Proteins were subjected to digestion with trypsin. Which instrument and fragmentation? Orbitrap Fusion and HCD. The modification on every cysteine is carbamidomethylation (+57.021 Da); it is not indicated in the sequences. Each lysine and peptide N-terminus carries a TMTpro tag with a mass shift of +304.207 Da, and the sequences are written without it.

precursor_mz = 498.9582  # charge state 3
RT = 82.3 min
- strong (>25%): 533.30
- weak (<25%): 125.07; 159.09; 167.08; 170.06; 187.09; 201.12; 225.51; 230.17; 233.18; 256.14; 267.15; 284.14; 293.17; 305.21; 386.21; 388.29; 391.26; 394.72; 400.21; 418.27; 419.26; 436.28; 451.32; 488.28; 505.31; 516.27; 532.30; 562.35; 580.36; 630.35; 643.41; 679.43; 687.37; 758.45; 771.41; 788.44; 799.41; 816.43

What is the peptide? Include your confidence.
NNPWVEK
Confidence in the match: very high, 98%
Lower-ranked matches: none

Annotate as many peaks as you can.
451.32 y1; 580.36 y2; 679.43 y3; 419.26 b1; 533.30 b2; 630.35 b3; 816.43 b4; 562.35 y2-18; 516.27 b2-17; 799.41 b4-17; 391.26 a1; 505.31 a2; 788.44 a4; 256.14 internal PW-28; 284.14 internal PW; 159.09 imm. W; 305.21 tag ion

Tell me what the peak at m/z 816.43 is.
Peak m/z 816.43 -> b4: the first 4 residues (NNPW), charge 1+.

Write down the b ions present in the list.
b1, b2, b3 and b4.

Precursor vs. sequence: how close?
The computed m/z is 498.9569; the error is therefore +2.7 ppm.